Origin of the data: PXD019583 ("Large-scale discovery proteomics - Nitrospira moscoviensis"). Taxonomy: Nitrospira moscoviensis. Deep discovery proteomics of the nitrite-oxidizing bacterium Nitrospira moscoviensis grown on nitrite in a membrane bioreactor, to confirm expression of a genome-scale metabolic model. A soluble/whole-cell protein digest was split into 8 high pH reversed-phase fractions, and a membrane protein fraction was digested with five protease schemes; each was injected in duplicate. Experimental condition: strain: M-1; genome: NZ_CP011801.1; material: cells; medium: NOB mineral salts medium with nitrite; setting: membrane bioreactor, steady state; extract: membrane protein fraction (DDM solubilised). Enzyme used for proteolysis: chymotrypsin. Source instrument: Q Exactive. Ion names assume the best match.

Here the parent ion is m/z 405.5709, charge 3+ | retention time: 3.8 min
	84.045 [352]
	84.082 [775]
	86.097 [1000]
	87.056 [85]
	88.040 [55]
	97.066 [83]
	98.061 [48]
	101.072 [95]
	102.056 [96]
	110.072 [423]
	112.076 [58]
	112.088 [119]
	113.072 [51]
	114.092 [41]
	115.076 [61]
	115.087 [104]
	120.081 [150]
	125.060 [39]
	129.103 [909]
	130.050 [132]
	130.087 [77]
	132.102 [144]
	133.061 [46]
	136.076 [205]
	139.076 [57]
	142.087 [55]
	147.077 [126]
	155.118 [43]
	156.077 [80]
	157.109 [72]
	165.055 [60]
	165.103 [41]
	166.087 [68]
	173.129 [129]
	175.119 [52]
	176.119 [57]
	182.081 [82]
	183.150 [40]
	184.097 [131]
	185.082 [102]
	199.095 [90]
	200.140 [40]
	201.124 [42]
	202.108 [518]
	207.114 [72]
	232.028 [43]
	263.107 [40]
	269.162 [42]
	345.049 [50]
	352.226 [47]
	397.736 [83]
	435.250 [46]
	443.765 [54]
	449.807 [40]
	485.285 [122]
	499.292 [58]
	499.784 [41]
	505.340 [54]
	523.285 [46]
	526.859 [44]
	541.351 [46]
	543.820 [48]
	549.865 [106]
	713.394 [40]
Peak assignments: 147.077 [y1 +Q], 201.124 [b2 +TV], 485.285 [b5 +RGA], 713.394 [b7 +ID], 435.250 [b8^2 +R], 499.292 [b9^2 +K], 130.050 [y1-17], 173.129 [a2], 84.045 [imm Q-17], 84.082 [imm K-17], 86.097 [imm L/I], 88.040 [imm D], 101.072 [imm Q], 112.088 [imm R-17]
Top candidate: TVRGAIDRKAQ (confidence 0.85)
PTMs: none; Monoisotopic mass: 1213.6891 Da; Intensity explained: 38%; Cleavages seen: 6 of 10; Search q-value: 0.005; From protein: Argininosuccinate lyase (argH, A0A0K2G7A4); Precursor neutral mass: 1213.691 Da; Termini: one end was not made by the enzyme; Residues the ladder does not order: T1-V2, R3-A5, I6-D7